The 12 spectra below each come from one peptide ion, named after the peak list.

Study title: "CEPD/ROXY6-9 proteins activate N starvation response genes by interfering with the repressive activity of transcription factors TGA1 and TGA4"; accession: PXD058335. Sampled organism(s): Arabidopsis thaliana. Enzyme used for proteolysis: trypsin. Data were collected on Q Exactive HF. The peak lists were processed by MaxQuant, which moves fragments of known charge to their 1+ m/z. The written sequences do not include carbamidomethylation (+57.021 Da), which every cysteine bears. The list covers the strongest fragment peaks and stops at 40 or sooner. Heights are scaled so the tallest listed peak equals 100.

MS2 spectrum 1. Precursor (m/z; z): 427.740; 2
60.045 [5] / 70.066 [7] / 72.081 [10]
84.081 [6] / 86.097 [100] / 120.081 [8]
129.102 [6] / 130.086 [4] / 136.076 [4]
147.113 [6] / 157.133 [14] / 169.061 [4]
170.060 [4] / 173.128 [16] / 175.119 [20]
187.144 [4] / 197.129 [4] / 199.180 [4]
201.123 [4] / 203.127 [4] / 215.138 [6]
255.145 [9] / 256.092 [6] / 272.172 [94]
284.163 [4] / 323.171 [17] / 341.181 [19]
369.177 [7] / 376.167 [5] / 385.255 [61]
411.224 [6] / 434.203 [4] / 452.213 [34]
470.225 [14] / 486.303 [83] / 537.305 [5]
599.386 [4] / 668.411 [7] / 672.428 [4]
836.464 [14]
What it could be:
#1 [-17.0265]-QGSLTLPR, probability 99%
Explained peaks: 175.119 -> y1, 272.172 -> y2, 385.255 -> y3, 486.303 -> y4, 599.386 -> y5, 169.061 -> b2, 256.092 -> b3, 369.177 -> b4, 470.225 -> b5, 255.145 -> y2-NH3, 668.411 -> y6-H2O, 452.213 -> b5-H2O, 341.181 -> a4, 173.128 -> int SL-CO, 187.144 -> int LT-CO, 197.129 -> int LT-H2O, 201.123 -> int SL, 215.138 -> int LT, 60.045 -> immonium S, 70.066 -> immonium P, 86.097 -> immonium L/I

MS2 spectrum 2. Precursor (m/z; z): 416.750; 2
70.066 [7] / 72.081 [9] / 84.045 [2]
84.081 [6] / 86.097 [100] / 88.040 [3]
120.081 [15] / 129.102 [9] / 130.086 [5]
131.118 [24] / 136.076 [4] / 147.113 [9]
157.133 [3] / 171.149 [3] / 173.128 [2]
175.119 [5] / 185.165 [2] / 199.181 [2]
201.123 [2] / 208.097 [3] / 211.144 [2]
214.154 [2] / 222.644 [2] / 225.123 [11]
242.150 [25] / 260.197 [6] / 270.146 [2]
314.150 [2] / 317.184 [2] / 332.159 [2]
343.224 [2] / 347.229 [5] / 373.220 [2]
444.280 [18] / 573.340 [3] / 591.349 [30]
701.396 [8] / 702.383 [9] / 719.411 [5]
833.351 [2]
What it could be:
#1 LQFPSLK, probability 99%
Explained peaks: 147.113 -> y1, 260.197 -> y2, 347.229 -> y3, 444.280 -> y4, 222.644 -> y4 2+, 591.349 -> y5, 719.411 -> y6, 242.150 -> b2, 129.102 -> y1-H2O, 130.086 -> y1-NH3, 573.340 -> y5-H2O, 701.396 -> y6-H2O, 702.383 -> y6-NH3, 225.123 -> b2-NH3, 214.154 -> a2, 173.128 -> int SL-CO, 201.123 -> int SL, 314.150 -> int FPS-H2O, 332.159 -> int FPS, 70.066 -> immonium P, 84.045 -> immonium Q-NH3, 84.081 -> immonium K-NH3, 86.097 -> immonium L/I, 120.081 -> immonium F

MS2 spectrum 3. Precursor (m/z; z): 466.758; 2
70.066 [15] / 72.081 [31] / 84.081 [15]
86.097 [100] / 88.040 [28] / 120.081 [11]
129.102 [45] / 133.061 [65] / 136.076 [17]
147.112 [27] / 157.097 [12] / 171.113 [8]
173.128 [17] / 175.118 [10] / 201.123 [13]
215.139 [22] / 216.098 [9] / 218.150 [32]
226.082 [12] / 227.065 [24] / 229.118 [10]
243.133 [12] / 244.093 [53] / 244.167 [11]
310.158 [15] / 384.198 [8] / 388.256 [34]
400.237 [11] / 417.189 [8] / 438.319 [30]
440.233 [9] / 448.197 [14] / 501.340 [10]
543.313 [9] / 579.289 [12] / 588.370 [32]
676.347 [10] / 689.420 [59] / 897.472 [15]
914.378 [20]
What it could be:
#1 DQTSIGIAK, probability 90%
Explained peaks: 147.112 -> y1, 218.150 -> y2, 388.256 -> y4, 501.340 -> y5, 588.370 -> y6, 689.420 -> y7, 244.093 -> b2, 129.102 -> y1-H2O, 201.123 -> y2-NH3, 400.237 -> y8-H2O 2+, 226.082 -> b2-H2O, 227.065 -> b2-NH3, 88.040 -> a1, 216.098 -> a2, 171.113 -> int IG, 84.081 -> immonium K-NH3, 86.097 -> immonium L/I

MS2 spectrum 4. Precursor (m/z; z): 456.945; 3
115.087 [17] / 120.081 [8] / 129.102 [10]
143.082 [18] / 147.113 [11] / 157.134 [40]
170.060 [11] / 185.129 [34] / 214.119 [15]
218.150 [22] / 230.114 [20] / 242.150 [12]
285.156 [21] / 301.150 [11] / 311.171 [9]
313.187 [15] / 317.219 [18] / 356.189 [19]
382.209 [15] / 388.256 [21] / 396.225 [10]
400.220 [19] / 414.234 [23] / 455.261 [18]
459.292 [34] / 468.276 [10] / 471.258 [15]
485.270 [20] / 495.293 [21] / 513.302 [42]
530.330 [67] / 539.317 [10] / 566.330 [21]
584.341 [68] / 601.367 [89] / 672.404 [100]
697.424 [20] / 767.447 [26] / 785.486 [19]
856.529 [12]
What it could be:
#1 LASAAVAIAAAAAVAK, probability 99%
Explained peaks: 147.113 -> y1, 218.150 -> y2, 317.219 -> y3, 388.256 -> y4, 459.292 -> y5, 530.330 -> y6, 601.367 -> y7, 672.404 -> y8, 785.486 -> y9, 856.529 -> y10, 185.129 -> b2, 414.234 -> b5, 513.302 -> b6, 584.341 -> b7, 697.424 -> b8, 129.102 -> y1-H2O, 396.225 -> b5-H2O, 495.293 -> b6-H2O, 566.330 -> b7-H2O, 157.134 -> a2, 115.087 -> int AA-CO, 143.082 -> int AA, 214.119 -> int AAA, 230.114 -> int ASA, 242.150 -> int AAV, 285.156 -> int AAAA, 301.150 -> int ASAA, 313.187 -> int AAVA

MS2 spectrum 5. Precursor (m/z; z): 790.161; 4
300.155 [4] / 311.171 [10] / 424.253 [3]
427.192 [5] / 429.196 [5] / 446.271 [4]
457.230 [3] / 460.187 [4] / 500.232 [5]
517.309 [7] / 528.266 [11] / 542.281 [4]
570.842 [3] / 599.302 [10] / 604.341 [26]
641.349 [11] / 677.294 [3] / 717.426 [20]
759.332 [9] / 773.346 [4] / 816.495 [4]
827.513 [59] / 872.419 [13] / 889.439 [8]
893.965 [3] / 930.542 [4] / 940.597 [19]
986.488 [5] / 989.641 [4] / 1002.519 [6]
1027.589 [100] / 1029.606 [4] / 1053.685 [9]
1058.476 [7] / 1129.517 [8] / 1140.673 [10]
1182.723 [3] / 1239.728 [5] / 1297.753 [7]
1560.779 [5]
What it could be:
#1 LADEAVCIGEAPSNQSYLVIPNVLSAAISR, probability 99%
Explained peaks: 446.271 -> y4, 517.309 -> y5, 604.341 -> y6, 717.426 -> y7, 816.495 -> y8, 930.542 -> y9, 1027.589 -> y10, 1140.673 -> y11, 570.842 -> y11 2+, 1239.728 -> y12, 300.155 -> b3, 429.196 -> b4, 500.232 -> b5, 599.302 -> b6, 759.332 -> b7, 872.419 -> b8, 1058.476 -> b10, 1129.517 -> b11, 311.171 -> int PNV, 424.253 -> int VIPN, 427.192 -> int PSNQ, 460.187 -> int EAVC

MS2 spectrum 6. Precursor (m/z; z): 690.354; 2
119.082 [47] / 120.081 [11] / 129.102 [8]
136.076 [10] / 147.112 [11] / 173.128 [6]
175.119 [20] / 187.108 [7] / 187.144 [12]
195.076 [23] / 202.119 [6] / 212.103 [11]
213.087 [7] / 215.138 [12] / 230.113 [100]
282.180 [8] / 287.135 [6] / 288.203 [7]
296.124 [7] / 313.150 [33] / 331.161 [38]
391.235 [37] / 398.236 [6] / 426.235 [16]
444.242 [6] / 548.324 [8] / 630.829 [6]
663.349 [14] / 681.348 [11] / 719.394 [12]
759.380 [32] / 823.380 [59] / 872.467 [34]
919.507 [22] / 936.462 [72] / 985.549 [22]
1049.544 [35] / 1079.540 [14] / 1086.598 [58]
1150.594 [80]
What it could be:
#1 TQTLLCDM[+15.9949]LLR, probability 99%
Explained peaks: 175.119 -> y1, 288.203 -> y2, 548.324 -> y4, 663.349 -> y5, 823.380 -> y6, 936.462 -> y7, 1049.544 -> y8, 1150.594 -> y9, 230.113 -> b2, 331.161 -> b3, 444.242 -> b4, 759.380 -> y6-CH4SO, 872.467 -> y7-CH4SO, 985.549 -> y8-CH4SO, 1086.598 -> y9-CH4SO, 630.829 -> y10-H2O 2+, 212.103 -> b2-H2O, 213.087 -> b2-NH3, 313.150 -> b3-H2O, 426.235 -> b4-H2O, 202.119 -> a2, 681.348 -> parent-H2O 2+, 187.144 -> int TL-CO, 215.138 -> int TL

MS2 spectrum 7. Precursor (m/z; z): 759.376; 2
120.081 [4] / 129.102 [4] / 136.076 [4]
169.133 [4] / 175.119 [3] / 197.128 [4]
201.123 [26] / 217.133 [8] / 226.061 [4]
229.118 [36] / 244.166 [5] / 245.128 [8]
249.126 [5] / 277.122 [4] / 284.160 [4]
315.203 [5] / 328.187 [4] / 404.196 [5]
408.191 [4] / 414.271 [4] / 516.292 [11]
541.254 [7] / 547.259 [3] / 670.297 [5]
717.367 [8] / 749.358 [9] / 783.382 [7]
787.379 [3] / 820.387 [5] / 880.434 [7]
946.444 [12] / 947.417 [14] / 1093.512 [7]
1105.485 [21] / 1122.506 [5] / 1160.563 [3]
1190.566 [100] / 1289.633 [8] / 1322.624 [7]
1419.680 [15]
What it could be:
#1 DIVPFYLEHCPK, probability 99%
Explained peaks: 244.166 -> y2, 404.196 -> y3, 541.254 -> y4, 670.297 -> y5, 783.382 -> y6, 946.444 -> y7, 1093.512 -> y8, 547.259 -> y8 2+, 1190.566 -> y9, 1289.633 -> y10, 229.118 -> b2, 328.187 -> b3, 129.102 -> y1-H2O, 717.367 -> b6-H2O, 201.123 -> a2, 169.133 -> int VP-CO, 197.128 -> int VP, 217.133 -> int PF-CO, 245.128 -> int PF, 408.191 -> int PFY, 787.379 -> int PFYLEH, 120.081 -> immonium F, 136.076 -> immonium Y

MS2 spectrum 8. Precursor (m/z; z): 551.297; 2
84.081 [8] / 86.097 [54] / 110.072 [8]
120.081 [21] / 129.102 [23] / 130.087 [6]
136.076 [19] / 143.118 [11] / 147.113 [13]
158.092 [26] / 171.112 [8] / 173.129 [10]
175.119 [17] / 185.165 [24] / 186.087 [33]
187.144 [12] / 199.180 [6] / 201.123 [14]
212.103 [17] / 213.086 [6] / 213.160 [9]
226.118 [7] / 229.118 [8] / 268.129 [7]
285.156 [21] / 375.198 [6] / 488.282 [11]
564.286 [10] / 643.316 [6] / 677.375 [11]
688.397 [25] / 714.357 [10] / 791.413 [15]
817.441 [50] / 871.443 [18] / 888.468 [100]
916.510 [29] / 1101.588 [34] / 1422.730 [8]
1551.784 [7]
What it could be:
#1 NAVESILAER, probability 99%
Explained peaks: 175.119 -> y1, 375.198 -> y3, 488.282 -> y4, 688.397 -> y6, 817.441 -> y7, 916.510 -> y8, 186.087 -> b2, 285.156 -> b3, 268.129 -> b3-NH3, 158.092 -> a2, 1101.588 -> parent, 86.097 -> immonium L/I

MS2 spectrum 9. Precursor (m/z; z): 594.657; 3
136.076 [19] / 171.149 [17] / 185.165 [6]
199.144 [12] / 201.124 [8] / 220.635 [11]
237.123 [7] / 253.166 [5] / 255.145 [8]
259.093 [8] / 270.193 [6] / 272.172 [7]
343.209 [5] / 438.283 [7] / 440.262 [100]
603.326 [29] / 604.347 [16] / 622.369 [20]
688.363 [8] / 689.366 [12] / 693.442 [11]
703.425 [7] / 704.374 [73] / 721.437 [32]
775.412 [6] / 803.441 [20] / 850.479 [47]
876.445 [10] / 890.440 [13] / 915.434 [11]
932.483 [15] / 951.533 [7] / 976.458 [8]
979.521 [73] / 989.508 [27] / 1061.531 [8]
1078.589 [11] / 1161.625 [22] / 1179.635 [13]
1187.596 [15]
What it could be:
#1 LRPAPSVEEVTYPAPR, probability 99%
Explained peaks: 272.172 -> y2, 343.209 -> y3, 440.262 -> y4, 220.635 -> y4 2+, 603.326 -> y5, 704.374 -> y6, 803.441 -> y7, 932.483 -> y8, 1061.531 -> y9, 270.193 -> b2, 438.283 -> b4, 622.369 -> b6, 721.437 -> b7, 850.479 -> b8, 979.521 -> b9, 1078.589 -> b10, 1179.635 -> b11, 255.145 -> y2-NH3, 253.166 -> b2-NH3, 703.425 -> b7-H2O, 1161.625 -> b11-H2O, 693.442 -> a7, 951.533 -> a9, 201.124 -> int VT, 259.093 -> int EE, 136.076 -> immonium Y

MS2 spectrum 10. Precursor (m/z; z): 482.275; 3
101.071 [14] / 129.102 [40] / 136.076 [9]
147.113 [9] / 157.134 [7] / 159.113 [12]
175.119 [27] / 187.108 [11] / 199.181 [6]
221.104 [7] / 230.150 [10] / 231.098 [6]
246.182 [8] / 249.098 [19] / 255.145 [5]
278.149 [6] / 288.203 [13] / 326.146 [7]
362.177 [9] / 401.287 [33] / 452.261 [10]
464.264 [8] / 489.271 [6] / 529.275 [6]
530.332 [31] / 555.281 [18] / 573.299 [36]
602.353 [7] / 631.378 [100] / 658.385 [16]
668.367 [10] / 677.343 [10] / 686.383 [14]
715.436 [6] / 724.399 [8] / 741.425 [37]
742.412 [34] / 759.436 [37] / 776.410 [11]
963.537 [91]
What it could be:
#1 TKNGTALQTELIR, probability 99%
Explained peaks: 175.119 -> y1, 288.203 -> y2, 401.287 -> y3, 530.332 -> y4, 631.378 -> y5, 759.436 -> y6, 230.150 -> b2, 573.299 -> b6, 686.383 -> b7, 741.425 -> y6-H2O, 742.412 -> y6-NH3, 278.149 -> b6-H2O 2+, 668.367 -> b7-H2O, 658.385 -> a7, 231.098 -> int TE, 101.071 -> immonium Q

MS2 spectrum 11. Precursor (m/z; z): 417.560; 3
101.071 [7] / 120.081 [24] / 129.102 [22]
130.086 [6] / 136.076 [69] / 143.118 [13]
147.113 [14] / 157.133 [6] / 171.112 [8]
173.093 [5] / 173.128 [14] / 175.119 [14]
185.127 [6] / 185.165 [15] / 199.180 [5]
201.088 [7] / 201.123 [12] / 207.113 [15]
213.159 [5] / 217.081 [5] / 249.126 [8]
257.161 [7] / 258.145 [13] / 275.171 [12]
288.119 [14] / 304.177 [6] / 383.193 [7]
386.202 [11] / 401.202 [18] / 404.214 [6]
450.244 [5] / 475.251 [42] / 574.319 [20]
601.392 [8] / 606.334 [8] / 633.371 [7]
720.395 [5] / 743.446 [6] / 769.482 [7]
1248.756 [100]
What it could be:
#1 LSEALYVAEQK, probability 99%
Explained peaks: 147.113 -> y1, 275.171 -> y2, 404.214 -> y3, 475.251 -> y4, 574.319 -> y5, 201.123 -> b2, 401.202 -> b4, 129.102 -> y1-H2O, 130.086 -> y1-NH3, 257.161 -> y2-H2O, 258.145 -> y2-NH3, 386.202 -> y3-H2O, 383.193 -> b4-H2O, 173.128 -> a2, 143.118 -> int VA-CO, 157.133 -> int AL-CO, 171.112 -> int VA, 173.093 -> int EA-CO, 185.127 -> int AL, 201.088 -> int EA, 217.081 -> int SE, 288.119 -> int SEA, 101.071 -> immonium Q, 136.076 -> immonium Y

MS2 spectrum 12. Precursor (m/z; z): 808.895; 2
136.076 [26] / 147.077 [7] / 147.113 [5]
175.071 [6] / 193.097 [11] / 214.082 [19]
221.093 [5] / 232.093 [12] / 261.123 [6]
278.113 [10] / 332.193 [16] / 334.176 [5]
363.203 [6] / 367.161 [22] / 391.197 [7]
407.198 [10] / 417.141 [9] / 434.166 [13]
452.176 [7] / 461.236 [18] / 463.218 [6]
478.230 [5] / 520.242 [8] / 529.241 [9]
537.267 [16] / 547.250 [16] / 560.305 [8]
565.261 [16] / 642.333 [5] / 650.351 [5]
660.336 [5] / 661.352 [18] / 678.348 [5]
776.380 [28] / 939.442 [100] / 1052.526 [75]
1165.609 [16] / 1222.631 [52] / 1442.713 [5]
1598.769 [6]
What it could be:
#1 SSGYGLIYDTVENAK, probability 99%
Explained peaks: 147.113 -> y1, 332.193 -> y3, 461.236 -> y4, 560.305 -> y5, 661.352 -> y6, 776.380 -> y7, 939.442 -> y8, 1052.526 -> y9, 1165.609 -> y10, 1222.631 -> y11, 1442.713 -> y13, 175.071 -> b2, 232.093 -> b3, 452.176 -> b5, 565.261 -> b6, 678.348 -> b7, 214.082 -> b3-H2O, 434.166 -> b5-H2O, 547.250 -> b6-H2O, 660.336 -> b7-H2O, 147.077 -> a2, 537.267 -> a6, 650.351 -> a7, 193.097 -> int GY-CO, 221.093 -> int GY, 278.113 -> int GYG, 334.176 -> int YGL, 391.197 -> int GYGL, 136.076 -> immonium Y